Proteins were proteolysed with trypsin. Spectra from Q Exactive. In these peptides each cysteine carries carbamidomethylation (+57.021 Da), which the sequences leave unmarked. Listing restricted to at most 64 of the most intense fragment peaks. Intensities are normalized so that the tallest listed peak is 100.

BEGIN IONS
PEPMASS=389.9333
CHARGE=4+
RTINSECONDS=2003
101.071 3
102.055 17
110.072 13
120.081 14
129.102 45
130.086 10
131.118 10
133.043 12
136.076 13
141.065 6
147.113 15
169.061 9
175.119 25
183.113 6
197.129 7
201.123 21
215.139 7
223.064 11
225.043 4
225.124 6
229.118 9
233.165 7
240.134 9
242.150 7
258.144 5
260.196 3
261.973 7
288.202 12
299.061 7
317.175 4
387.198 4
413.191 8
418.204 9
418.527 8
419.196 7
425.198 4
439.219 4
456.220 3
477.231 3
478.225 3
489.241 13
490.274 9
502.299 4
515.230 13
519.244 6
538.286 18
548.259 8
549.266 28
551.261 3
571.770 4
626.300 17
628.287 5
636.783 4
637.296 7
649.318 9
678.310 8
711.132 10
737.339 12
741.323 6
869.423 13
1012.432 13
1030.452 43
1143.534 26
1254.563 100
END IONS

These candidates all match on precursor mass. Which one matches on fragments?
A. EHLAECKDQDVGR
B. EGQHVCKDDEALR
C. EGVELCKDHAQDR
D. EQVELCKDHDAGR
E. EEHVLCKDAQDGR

EGVELCKDHAQDR, listed as C.

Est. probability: 99%
Peak labels: immonium Q (101.07); a1 (102.06); immonium H (110.07); immonium C(cam) (133.04); b2-H2O (169.06); y1 (175.12); a3 (258.14); y3 (418.20); y4 (489.24); y8^2 (515.23); y9^2 (571.77); y5 (626.30); y6 (741.32); y7 (869.42); y8-NH3 (1012.43); y10-NH3 (1254.56)